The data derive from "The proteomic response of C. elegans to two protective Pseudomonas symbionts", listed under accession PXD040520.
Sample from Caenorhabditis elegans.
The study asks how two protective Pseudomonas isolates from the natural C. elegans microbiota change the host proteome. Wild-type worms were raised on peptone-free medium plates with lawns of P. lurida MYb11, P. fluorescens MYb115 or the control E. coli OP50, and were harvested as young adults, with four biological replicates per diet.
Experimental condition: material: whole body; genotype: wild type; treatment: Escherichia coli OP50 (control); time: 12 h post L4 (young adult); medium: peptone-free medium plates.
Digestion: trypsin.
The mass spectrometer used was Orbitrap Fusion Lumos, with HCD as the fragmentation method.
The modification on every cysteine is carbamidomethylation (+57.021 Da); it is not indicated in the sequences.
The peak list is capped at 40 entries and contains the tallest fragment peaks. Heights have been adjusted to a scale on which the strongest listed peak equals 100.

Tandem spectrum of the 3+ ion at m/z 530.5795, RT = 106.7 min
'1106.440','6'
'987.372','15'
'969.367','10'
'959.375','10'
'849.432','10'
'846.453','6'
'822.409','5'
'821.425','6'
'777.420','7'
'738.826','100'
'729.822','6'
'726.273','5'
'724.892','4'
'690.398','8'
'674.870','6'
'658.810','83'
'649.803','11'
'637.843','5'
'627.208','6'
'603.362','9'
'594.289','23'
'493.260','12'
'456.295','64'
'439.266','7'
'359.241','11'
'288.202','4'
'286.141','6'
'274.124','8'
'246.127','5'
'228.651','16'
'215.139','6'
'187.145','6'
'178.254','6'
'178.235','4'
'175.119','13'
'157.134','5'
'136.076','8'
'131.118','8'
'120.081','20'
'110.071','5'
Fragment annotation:
175.119	y1 +R
288.202	y2 +L
359.241	y3 +A
456.295	y4 +P
228.651	y4²⁺
603.362	y5 +F
690.398	y6 +S
777.420	y7 +S
594.289	y11²⁺
658.810	y12²⁺ +E
738.826	y13²⁺ +C
274.124	b2 +LC
627.208	b5 +ESD[Cation:Na]
726.273	b6 +V
987.372	b9 +SSS
439.266	y4-NH3
846.453	y8-H2O
649.803	y12-H2O²⁺
729.822	y13-H2O²⁺
969.367	b9-H2O
246.127	a2
959.375	a9
120.081	imm. F
Best hit: LCESDVSSSFPALR, carrying a sodium ion in place of a proton (+21.982 Da) at an undetermined site
ID confidence: highly likely
Protein: Vitellogenin-6 (vit-6, P18948); Protein positions: 467-480; Observed mass: 1588.717 Da